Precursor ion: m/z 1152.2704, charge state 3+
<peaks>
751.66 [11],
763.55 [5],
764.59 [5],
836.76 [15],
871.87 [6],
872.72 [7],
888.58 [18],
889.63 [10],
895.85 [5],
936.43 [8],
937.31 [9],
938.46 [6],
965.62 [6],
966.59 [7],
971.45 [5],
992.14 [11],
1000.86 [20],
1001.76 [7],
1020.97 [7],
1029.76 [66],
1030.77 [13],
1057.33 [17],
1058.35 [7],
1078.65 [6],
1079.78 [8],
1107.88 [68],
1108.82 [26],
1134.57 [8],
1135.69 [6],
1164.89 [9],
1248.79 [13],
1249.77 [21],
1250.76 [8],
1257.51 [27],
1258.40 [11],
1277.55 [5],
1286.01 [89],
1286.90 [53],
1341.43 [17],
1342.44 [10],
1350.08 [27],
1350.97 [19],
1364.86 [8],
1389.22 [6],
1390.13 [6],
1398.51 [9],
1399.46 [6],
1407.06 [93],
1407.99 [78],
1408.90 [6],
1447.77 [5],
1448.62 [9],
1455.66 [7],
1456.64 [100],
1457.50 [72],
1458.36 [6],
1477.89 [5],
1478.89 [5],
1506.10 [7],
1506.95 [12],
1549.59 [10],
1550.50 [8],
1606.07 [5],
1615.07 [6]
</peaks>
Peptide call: VEESVVNQGWITLQEAGINLDRN(+0.98)TLAAMLIR (moderate); VEESVVNQGWITLQEAGIN(+0.98)LDRNTLAAMLIR (very low)
Localization is not certain.
Taxon: Escherichia coli | Neutral mass: 3453.789 Da
Interpreted peaks (top candidate): 1456.64 = y26++, 1407.06 = y25++, 1286.01 = y23++, 1107.88 = y20++, 1350.08 = y24++, 1257.51 = y22++, 1000.86 = y18++, 888.58 = y8, 1057.33 = y19++, 836.76 = y15++, 751.66 = y13++, 1549.59 = y28++, 889.63 = y8 isotope, 936.43 = y17++, 1455.66 = b13, 1506.10 = y27++, 1615.07 = y14

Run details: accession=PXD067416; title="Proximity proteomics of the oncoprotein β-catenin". The sample was sourced from Homo sapiens. The sample: strain: HEK293T; material: cells, streptavidin pull-down of biotinylated proteins; treatment: biotin; dose: 50 µM biotin; time: 18 h biotin labelling; medium: DMEM with 10% fetal bovine serum. The digest was prepared with trypsin. The fragmentation method was CID, and the measurements were made on LTQ Orbitrap Velos. Expect fragment mass errors of up to 0.5 m/z.